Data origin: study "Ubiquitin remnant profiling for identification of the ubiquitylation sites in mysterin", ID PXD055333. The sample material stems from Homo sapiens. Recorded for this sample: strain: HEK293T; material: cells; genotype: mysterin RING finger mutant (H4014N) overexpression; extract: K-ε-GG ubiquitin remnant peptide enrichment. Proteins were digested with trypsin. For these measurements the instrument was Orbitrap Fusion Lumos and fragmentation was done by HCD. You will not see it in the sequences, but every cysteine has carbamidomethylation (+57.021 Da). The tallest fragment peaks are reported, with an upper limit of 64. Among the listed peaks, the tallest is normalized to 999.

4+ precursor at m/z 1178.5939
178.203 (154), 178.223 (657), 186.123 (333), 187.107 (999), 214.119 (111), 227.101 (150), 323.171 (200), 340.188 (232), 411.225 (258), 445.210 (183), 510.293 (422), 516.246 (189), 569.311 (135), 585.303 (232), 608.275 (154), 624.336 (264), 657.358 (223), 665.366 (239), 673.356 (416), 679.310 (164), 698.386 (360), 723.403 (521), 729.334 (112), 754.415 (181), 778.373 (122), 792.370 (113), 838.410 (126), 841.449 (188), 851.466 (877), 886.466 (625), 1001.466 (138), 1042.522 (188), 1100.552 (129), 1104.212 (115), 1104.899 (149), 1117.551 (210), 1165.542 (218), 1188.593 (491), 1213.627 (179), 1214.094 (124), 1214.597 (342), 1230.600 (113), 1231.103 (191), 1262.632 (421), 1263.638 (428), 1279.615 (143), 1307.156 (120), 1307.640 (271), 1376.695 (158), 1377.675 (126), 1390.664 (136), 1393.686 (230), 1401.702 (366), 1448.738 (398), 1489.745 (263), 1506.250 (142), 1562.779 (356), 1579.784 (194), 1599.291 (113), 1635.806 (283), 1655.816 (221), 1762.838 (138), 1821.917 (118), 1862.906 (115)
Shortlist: {"NVPEIAVYPAFEAPPQYVLPTYEMAVK(+114.04)MPEK(+114.04)EPPPPYLPA": "35%", "something unlisted": "65%"}
Observed mass: 4710.346 Da
Labelled peaks: a2 at 186.123 | y2 at 187.107 | b2 at 214.119 | internal PPQ at 323.171 | internal PEI at 340.188 | internal PEIA at 411.225 | internal PAFE at 445.210 | internal PEIAV at 510.293 | internal PAFEA at 516.246 | internal PPQYV at 585.303 | b6 at 624.336 | y6 at 657.358 | internal PPPPYL at 665.366 | internal PEIAVY at 673.356 | internal PPQYVL at 698.386 | b7 at 723.403 | y7 at 754.415 | y8 at 851.466 | b8 at 886.466 | y27+++ at 1104.212 | y18-H2O++ at 1117.551 | y21++ at 1307.156 | b13 at 1401.702 | y12 at 1448.738 | y13-NH3 at 1562.779 | y13 at 1579.784 | y27++ at 1655.816 | y14 at 1821.917